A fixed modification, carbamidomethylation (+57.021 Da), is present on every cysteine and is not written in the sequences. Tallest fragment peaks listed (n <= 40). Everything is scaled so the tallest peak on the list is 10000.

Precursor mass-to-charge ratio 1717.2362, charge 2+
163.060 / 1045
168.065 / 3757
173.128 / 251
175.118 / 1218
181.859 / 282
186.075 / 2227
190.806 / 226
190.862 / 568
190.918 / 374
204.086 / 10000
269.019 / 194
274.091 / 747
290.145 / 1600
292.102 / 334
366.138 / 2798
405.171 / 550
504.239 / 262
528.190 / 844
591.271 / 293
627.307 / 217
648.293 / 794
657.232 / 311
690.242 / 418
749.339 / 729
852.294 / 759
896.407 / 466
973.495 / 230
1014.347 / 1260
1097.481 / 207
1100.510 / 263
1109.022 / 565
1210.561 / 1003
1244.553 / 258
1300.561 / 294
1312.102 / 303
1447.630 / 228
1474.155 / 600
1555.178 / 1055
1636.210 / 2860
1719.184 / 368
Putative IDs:
1. SLGSGGSVSQLFSNFTGSVDDR, glycosylated (about 1216 Da of glycan, composition uncertain) 90%
Precursor neutral mass: 3432.458 Da
Fragment assignments: 175.118 (y1), 290.145 (y2), 405.171 (y3), 504.239 (y4), 591.271 (y5), 648.293 (y6), 749.339 (y7), 896.407 (y8), 1097.481 (y10), 1244.553 (y11), 973.495 (b11), 627.307 (b8-H2O), 173.128 (a2), 168.065 (oxonium HexNAc-2H2O), 186.075 (oxonium HexNAc-H2O), 204.086 (oxonium HexNAc), 366.138 (oxonium HexHexNAc), 528.190 (oxonium Hex2HexNAc), 1109.022 (Y0 2+), 1210.561 (Y1 2+), 1312.102 (Y2 2+), 1474.155 (Y4 2+), 1555.178 (Y5 2+)

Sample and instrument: Protein cleavage by trypsin. Precursors were fragmented using HCD.